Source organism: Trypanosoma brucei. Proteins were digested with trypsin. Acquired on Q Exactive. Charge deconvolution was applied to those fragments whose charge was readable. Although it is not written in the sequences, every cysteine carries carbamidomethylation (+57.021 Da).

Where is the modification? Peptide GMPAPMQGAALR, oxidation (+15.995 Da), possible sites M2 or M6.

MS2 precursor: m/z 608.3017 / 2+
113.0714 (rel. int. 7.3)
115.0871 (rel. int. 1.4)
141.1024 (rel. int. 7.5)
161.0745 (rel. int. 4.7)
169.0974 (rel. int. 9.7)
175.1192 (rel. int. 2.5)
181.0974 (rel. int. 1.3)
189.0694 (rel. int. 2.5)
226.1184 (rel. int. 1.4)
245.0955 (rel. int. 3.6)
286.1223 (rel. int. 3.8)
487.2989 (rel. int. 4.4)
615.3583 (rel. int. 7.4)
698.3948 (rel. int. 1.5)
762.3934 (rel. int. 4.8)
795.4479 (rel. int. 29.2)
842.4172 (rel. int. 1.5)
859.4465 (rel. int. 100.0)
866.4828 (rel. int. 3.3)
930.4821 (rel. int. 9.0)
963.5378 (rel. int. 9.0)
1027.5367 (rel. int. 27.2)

Agreement with y8 at 859.4465, y9 at 930.4821 and y10 at 1027.5367 is found for M6 but not for M2. Localized to M6: GMPAPM(+15.99)QGAALR.

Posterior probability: 99%
Fragment annotation:
141.1024	int. PA-CO
161.0745	a2
169.0974	int. PA
175.1192	y1
189.0694	b2
245.0955	int. PM(+15.99)
286.1223	b3
487.2989	y5
615.3583	y6
698.3948	y7-CH4SO
762.3934	y7
795.4479	y8-CH4SO
842.4172	y8-NH3
859.4465	y8
866.4828	y9-CH4SO
930.4821	y9
963.5378	y10-CH4SO
1027.5367	y10